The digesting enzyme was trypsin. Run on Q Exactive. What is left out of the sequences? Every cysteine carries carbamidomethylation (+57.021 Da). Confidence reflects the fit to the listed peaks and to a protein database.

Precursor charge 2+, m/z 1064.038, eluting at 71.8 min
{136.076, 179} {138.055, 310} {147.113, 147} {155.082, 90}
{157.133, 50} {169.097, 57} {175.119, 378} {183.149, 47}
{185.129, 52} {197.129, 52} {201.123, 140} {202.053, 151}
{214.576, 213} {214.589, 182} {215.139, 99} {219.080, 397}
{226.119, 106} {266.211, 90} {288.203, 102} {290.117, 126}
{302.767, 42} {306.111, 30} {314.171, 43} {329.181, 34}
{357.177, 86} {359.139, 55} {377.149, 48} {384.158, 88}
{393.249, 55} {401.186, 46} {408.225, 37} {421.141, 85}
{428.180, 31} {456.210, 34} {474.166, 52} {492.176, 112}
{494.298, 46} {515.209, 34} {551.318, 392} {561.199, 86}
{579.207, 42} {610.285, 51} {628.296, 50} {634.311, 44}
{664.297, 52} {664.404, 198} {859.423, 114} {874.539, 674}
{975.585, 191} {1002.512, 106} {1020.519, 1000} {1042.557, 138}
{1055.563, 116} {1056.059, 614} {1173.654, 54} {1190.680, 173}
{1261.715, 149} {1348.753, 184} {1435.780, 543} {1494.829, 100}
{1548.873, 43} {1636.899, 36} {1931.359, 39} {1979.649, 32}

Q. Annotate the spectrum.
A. y1 = 147.113, b2-CH4SO = 155.082, int(SI) = 201.123, b2 = 219.080, b3-CH4SO = 226.119, b3 = 290.117, int(M[+15.9949]AS) = 306.111, b4-H2O = 359.139, b4 = 377.149, y3 = 393.249, int(M[+15.9949]ASD) = 421.141, b5-CH4SO = 428.180, b5-H2O = 474.166, b5 = 492.176, y4 = 494.298, b6-CH4SO = 515.209, y5 = 551.318, b6-H2O = 561.199, b6 = 579.207, b7-CH4SO = 628.296, y6 = 664.404, y8 = 874.539, y9 = 975.585, y11-NH3 = 1173.654, y11 = 1190.680, y12 = 1261.715, y13 = 1348.753, y14 = 1435.780, y15 = 1548.873

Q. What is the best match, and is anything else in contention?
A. AM[+15.9949]ASDSISSAQSTPIIGTFVK
Probability: 0.99
Runners-up: none found

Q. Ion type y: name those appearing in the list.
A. y1, y3, y4, y5, y6, y8, y9, y11, y12, y13, y14 and y15.

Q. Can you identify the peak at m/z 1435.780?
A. The signal at m/z 1435.780 corresponds to y14, namely the last 14 residues (SSAQSTPIIGTFVK), charge 1+.

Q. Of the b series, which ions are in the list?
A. b2, b3, b4, b5 and b6.